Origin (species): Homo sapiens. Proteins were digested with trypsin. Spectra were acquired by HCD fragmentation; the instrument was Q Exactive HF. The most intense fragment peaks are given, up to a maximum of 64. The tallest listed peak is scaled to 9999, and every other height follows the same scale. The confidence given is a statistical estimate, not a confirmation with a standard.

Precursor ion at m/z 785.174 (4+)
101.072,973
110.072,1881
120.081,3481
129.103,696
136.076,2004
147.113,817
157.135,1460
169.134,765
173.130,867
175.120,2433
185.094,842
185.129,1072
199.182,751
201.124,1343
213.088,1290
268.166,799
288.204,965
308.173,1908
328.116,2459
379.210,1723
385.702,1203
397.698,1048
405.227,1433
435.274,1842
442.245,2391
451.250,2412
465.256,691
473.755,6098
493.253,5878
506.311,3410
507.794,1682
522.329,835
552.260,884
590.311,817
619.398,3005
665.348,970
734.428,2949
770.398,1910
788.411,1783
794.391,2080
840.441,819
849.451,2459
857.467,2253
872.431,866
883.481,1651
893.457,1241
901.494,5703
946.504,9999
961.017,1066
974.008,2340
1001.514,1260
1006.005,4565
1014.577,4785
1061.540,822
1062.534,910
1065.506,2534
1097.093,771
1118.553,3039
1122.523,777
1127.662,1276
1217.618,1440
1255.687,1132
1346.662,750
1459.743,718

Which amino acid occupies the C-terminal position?
Arginine, symbol R.

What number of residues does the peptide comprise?
It has 29 residues.

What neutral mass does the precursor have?
With 1.00728 as the proton mass, (m/z − 1.00728) × 4 = 3136.667 Da.

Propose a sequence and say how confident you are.
- AVHANPPTLLLPVAHM[Oxidation]LEVGDPDDLAFLR, probability 99%

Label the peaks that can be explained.
110.072 (imm H), 120.081 (imm F), 157.135 (internal-LA-CO), 175.120 (y1), 185.094 (internal-DP-CO), 185.129 (internal-LA), 213.088 (internal-DP), 268.166 (internal-PVA), 288.204 (y2), 308.173 (b3), 328.116 (internal-DPD), 379.210 (b4), 385.702 (b8-H2O^2), 405.227 (internal-PVAH), 435.274 (y3), 442.245 (b9-H2O^2), 451.250 (b9^2), 465.256 (a5), 473.755 (y8^2), 493.253 (b5), 506.311 (y4), 507.794 (b10^2), 522.329 (internal-PPTLL), 552.260 (internal-PVAHM[Oxidation]), 590.311 (b6), 619.398 (y5), 665.348 (internal-PVAHM[Oxidation]L), 734.428 (y6), 770.398 (b8-H2O), 788.411 (b8), 849.451 (y7), 872.431 (y15^2), 883.481 (b9-H2O), 901.494 (b9), 946.504 (y8), 974.008 (y18-CH4SO^2), 1006.005 (y18^2), 1014.577 (b10), 1061.540 (y9), 1118.553 (y10), 1127.662 (b11), 1217.618 (y11), 1346.662 (y12), 1459.743 (y13)

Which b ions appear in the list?
b3, b4, b5, b6, b8, b9, b10 and b11.

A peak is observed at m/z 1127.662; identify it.
The annotation at m/z 1127.662 is b11, which stands for the first 11 residues (AVHANPPTLLL), charge 1+.

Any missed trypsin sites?
No.